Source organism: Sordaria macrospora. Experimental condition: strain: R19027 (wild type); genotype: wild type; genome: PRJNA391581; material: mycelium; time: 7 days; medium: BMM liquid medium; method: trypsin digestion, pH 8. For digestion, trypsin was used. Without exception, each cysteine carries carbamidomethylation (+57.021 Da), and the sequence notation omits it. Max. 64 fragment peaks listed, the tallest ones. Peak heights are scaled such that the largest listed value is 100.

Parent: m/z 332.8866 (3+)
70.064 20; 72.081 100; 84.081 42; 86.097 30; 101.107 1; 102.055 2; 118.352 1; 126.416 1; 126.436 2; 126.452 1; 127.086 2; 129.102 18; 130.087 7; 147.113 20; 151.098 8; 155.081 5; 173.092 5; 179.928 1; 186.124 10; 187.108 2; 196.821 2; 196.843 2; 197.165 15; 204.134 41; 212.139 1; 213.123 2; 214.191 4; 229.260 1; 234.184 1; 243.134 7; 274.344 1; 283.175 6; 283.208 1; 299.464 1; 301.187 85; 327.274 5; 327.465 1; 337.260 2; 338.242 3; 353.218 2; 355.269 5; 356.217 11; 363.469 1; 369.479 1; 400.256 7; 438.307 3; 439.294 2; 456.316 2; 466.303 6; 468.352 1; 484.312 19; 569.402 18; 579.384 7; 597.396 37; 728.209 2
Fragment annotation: 70.064 (imm(P)) | 72.081 (imm(V)) | 84.081 (imm(K-NH3)) | 86.097 (imm(L/I)) | 101.107 (a1) | 102.055 (imm(E)) | 127.086 (internal PG-CO) | 129.102 (y1-H2O) | 130.087 (y1-NH3) | 147.113 (y1) | 151.098 (y3 2+) | 155.081 (internal PG) | 186.124 (y2-H2O) | 187.108 (y2-NH3) | 204.134 (y2) | 214.191 (a2) | 243.134 (internal LE) | 283.175 (y3-H2O) | 301.187 (y3) | 327.274 (a3) | 337.260 (b3-H2O) | 338.242 (b3-NH3) | 355.269 (b3) | 356.217 (internal ILE) | 400.256 (y4) | 456.316 (a4) | 466.303 (b4-H2O) | 484.312 (b4) | 569.402 (a5) | 579.384 (b5-H2O) | 597.396 (b5)
Putative peptide: KILEIVPGK
Confidence in the match: near certain, 99%
Modifications: none; Theoretical neutral mass: 995.6379 Da; Error: +0.1 ppm; Backbone bonds with an ion: 6 of 8; Measured neutral mass: 995.638 Da; Order not shown by the fragments: K1-L3